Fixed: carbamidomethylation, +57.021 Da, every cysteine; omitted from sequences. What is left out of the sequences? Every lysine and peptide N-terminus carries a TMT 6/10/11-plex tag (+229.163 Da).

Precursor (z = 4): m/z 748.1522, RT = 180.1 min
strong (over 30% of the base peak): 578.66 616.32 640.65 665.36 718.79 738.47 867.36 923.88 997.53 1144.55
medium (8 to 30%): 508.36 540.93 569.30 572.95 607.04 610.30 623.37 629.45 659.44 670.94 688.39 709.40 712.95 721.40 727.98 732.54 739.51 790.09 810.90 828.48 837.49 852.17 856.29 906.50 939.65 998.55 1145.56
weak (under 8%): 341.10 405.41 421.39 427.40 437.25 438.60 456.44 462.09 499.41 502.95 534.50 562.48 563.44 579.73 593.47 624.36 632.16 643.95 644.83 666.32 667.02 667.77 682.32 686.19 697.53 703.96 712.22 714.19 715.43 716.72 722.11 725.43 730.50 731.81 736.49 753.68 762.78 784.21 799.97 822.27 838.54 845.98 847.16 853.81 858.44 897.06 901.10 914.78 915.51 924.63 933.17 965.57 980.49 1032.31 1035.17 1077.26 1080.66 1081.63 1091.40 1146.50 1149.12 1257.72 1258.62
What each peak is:
437.25: y3
508.36: y4
623.37: y5
738.47: y6
837.49: y7
997.53: y8
1144.55: y9
1257.72: y10
629.45: y10(2+)
856.29: y14(2+)
727.98: y16(3+)
456.44: b2
593.47: b3
640.65: b7(2+)
810.90: b10(2+)
540.93: b10(3+)
867.36: b11(2+)
578.66: b11(3+)
923.88: b12(2+)
616.32: b12(3+)
665.36: b13(3+)
1077.26: b14(2+)
718.79: b14(3+)
790.09: b16(3+)
828.48: b17(3+)
852.17: b18(3+)
906.50: b19(3+)
721.40: y6-NH3
980.49: y8-NH3
624.36: y5 13C
739.51: y6 13C
838.54: y7 13C
998.55: y8 13C
1145.56: y9 13C
1258.62: y10 13C
Proposed peptide: IIHTDIKPENILM[+15.9949]CVDDAYVR
Estimated probability: 99%
PTMs: oxidation on M13
Molecular formula: C126[13C]8H219N31[15N]2O39S2
Mass error: -0.7 ppm
Share of listed intensity explained: 72%
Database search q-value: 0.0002
Precursor neutral mass: 2988.580 Da

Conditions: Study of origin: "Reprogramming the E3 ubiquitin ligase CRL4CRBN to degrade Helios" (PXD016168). The sample material stems from Homo sapiens. Recorded for this sample: run type: fraction series; strain: Jurkat; material: cells; health: T-cell acute lymphoblastic leukemia cell line; time: 4 hours; tmt channels: vehicle (DMSO) x3, ALV1 1 µM, ALV2 1 µM; fraction: 19. Proteins were digested with trypsin. Note that the data were acquired on Orbitrap Fusion Lumos with CID fragmentation. Fragments were measured at unit resolution, so match them within 0.5 m/z.